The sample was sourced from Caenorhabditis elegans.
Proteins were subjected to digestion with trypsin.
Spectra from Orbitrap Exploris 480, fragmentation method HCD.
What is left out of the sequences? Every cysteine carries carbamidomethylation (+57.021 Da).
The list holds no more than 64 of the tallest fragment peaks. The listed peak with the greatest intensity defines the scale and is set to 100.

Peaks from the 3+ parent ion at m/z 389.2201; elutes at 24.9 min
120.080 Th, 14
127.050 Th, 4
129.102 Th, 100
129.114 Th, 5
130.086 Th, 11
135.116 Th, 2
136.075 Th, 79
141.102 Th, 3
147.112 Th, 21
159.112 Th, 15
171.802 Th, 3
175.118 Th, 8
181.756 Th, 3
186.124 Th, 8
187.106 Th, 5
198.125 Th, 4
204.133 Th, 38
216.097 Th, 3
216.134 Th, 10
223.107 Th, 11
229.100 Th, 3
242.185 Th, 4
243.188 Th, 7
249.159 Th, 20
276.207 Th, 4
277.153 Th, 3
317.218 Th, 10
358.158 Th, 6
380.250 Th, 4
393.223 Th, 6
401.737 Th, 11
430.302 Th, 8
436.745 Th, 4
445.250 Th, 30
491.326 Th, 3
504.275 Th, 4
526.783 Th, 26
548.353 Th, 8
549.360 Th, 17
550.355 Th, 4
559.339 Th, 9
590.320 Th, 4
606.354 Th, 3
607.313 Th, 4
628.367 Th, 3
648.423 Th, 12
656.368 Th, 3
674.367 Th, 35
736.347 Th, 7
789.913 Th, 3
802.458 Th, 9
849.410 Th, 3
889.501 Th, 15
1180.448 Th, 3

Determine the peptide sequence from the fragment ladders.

The neutral mass calculated from the precursor m/z 389.2201 and charge 3+ is 1164.638 Da.

y series from the C-terminal end, starting value H2O + H+ (19.018):
y1 147.112: +128.094 = K
y2 204.133: +57.021 = G
y3 317.218: +113.085 = L/I
y4 430.302: +113.084 = L/I
y5 559.339: +129.037 = E
y6 674.367: +115.028 = D
y7 802.458: +128.091 = K
y8 889.501: +87.043 = S
How far from the last y ion to MH+? 276.14 = tentatively L/I + Y, order unknown

b series, read from the N-terminus, starting from a proton (1.007):
b2 277.153: +276.146 = tentatively L/I + Y, order unknown
b? 607.313: +330.160 = a gap, left open
b? 736.347: +129.034 = E

These steps get as far as <gap 276.146>SKDELLGK, leaving the gaps open. Read L as L or I.

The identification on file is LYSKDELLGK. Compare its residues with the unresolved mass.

276.146: LY, 276.147 by calculation
Calculated mass 1164.639 Da; observed 1164.638 Da.

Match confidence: 99%
Assigned peaks: y1-H2O at 129.10 | y1-NH3 at 130.09 | imm Y at 136.08 | y1 at 147.11 | y3++ at 159.11 | y2-H2O at 186.12 | y2-NH3 at 187.11 | SK-H2O internal at 198.13 | y2 at 204.13 | SK internal at 216.13 | a2 at 249.16 | b2 at 277.15 | y3 at 317.22 | DEL internal at 358.16 | y7-NH3++ at 393.22 | y7++ at 401.74 | y4 at 430.30 | y8++ at 445.25 | y9++ at 526.78 | y5 at 559.34 | b5 at 607.31 | y6-H2O at 656.37 | y6 at 674.37 | b6 at 736.35 | y7 at 802.46 | y8 at 889.50